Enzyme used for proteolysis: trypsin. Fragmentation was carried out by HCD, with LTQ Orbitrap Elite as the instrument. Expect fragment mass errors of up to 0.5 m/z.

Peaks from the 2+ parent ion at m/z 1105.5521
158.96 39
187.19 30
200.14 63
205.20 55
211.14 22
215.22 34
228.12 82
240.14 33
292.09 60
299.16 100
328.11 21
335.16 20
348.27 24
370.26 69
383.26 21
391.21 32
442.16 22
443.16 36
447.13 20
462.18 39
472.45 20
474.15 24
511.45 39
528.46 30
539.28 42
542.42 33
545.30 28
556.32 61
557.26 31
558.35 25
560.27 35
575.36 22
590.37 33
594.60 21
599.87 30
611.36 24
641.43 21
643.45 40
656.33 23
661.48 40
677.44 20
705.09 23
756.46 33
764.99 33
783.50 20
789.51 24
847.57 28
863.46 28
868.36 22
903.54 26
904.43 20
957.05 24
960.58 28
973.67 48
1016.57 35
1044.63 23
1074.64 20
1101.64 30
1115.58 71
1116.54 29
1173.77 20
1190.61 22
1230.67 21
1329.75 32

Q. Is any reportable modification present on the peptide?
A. The answer is no.

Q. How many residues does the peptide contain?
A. Residues: 22.

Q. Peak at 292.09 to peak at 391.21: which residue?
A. The difference is 99.12, which corresponds to valine (V), residue mass 99.07.

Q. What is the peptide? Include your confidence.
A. NLAAGEPYSLVTLQAAGYVSAD
Confidence in the match: confident, 99%
Next best: nothing close

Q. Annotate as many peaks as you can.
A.
205.20	y2
292.09	y3
391.21	y4
611.36	y6
228.12	b2
299.16	b3
370.26	b4
556.32	b6
903.54	b9
1016.57	b10
1115.58	b11
1329.75	b13
863.46	y9-H2O
211.14	b2-NH3
539.28	b6-NH3
200.14	a2
1116.54	b11 13C

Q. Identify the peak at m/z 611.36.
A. m/z: 611.36 | Ion: y6 | Description: the last 6 residues (GYVSAD), charge 1+

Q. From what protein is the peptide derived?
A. cellulase (Ccel_0429, B8I5Z5, Ruminiclostridium cellulolyticum), residues 126 to 147.